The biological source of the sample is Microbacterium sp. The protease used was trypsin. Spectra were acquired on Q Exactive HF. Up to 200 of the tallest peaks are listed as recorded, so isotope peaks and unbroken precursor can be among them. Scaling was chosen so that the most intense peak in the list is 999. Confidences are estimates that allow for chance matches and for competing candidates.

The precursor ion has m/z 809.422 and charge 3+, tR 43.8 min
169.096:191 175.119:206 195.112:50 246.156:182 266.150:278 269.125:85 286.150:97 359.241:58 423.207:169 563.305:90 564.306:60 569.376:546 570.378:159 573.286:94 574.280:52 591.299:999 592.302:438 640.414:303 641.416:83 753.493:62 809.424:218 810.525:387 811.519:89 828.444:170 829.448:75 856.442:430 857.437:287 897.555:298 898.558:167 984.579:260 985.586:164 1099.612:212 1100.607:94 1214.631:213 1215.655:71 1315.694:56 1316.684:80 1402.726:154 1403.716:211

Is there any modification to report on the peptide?
No modifications to list.

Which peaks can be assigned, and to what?
175.119 is y1; 246.156 is y2; 359.241 is y3; 569.376 is y5; 640.414 is y6; 753.493 is y7; 897.555 is y9; 984.579 is y10; 1099.612 is y11; 1214.631 is y12; 1315.694 is y13; 1402.726 is y14; 286.150 is b2; 423.207 is b3; 591.299 is b5; 856.442 is b8; 269.125 is b2-NH3; 573.286 is b5-H2O; 563.305 is a5; 828.444 is a8; 809.424 is p+++; 169.096 is int(PA); 195.112 is int(PP); 266.150 is int(PAP); 564.306 is a5 iso1; 570.378 is y5 iso1; 592.302 is b5 iso1; 641.416 is y6 iso1; 829.448 is a8 iso1; 898.558 is y9 iso1; 985.586 is y10 iso1; 1100.607 is y11 iso1

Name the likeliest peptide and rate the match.
ERHPAPPAPASTDDSSGLAPLIAR (high)

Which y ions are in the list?
y1, y2, y3, y5, y6, y7, y9, y10, y11, y12, y13 and y14.